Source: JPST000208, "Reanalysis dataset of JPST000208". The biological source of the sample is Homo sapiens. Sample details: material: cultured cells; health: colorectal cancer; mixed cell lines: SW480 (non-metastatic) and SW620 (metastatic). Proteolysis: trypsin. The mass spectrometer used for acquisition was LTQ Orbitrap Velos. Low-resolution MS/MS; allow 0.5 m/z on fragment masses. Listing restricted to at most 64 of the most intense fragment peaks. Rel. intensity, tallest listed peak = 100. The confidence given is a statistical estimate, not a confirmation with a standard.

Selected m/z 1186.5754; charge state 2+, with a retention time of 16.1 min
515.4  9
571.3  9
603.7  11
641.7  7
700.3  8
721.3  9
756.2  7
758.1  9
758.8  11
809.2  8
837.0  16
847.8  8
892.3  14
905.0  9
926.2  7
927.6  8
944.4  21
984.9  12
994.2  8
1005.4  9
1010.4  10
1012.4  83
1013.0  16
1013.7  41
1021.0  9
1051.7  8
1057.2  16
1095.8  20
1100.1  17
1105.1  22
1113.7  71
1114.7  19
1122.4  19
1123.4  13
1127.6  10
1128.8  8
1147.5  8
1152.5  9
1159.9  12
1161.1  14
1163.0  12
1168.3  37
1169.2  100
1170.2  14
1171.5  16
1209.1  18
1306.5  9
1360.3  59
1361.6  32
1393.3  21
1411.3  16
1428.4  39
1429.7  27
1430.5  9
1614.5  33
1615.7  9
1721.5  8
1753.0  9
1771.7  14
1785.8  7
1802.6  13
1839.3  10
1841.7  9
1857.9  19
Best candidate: AGKEESGVSVSNSQPTNESHSIK - 0.99
PTMs: none
Calculated mass: 2371.1252 Da
Mass error: +4.7 ppm
Explained intensity: 39%
Bonds covered: 7 of 22
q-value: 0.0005
Protein: Equilibrative nucleoside transporter 1 (SLC29A1, Q99808)
Position in protein: 261-283
Residues the ladder does not order: A1-E5, S6-V8, S9-V10, S11-Q14, P15-N17, S19-H20, S21-K23
Assignments:
y5+	571.3
y6+	700.3
y9+	1012.4
y13+	1428.4
y15+	1614.5
y18+	1857.9
b8+	758.1
b10+	944.4
b14+	1360.3
b17++	837.0
b20++	1013.7
b10-H2O+	926.2
y9-H2O+ or y19++	994.2
b22++ or y21-H2O++	1113.7
y10-H2O+ or y21++	1122.4
y15+ isotope	1615.7